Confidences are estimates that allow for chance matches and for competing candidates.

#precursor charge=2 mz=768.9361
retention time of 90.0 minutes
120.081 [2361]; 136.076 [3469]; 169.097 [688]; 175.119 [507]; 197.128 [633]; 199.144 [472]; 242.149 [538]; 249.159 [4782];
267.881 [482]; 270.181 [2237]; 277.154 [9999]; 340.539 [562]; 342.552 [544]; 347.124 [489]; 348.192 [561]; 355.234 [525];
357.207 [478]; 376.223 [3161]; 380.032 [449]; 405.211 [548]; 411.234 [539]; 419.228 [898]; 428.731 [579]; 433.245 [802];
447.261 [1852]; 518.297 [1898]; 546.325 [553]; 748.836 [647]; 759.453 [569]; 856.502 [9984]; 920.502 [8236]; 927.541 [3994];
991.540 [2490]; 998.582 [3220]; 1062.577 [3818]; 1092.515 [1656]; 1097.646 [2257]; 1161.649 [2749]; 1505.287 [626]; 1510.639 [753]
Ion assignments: 175.119 = y(1), 920.502 = y(8), 991.540 = y(9), 1062.577 = y(10), 1161.649 = y(11), 277.154 = b(2), 376.223 = b(3), 546.325 = b(5), 759.453 = y(7)-CH4SO, 856.502 = y(8)-CH4SO, 927.541 = y(9)-CH4SO, 998.582 = y(10)-CH4SO, 1097.646 = y(11)-CH4SO, 249.159 = a(2), 169.097 = AP internal, 199.144 = VV internal, 242.149 = VAA internal, 270.181 = VVA internal, 433.245 = YVVA internal, 120.081 = immonium F, 136.076 = immonium Y
Best candidate: LYVVAAPAFLGM(ox)LR
ID confidence: highly likely
Chemical formula: C73H117N17O17S; Precursor mass error: +2.8 ppm; Intensity explained: 82%; Bond coverage: 6 of 13; Species: Candidatus Thiodictyon; Measured neutral mass: 1535.858 Da

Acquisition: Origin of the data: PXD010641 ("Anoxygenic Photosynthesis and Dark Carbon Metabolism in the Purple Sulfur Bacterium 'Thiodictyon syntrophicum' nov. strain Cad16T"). Material from Candidatus Thiodictyon syntrophicum str. Cad16 was analysed. Purple sulfur bacterium str. Cad16T cultures were incubated in dialysis bags in the Lake Cadagno chemocline for three months. Samples were taken during day (light) and night (dark) to compare the proteome by label-free quantitative proteomics. Conditions of this sample: strain: Cad16T; genome: GCA_002813775.1; material: cells from in situ dialysis bag culture; medium: autotrophic Pfennig's medium II; setting: Lake Cadagno chemocline, in situ. Protease: trypsin. Acquired on Q Exactive with HCD.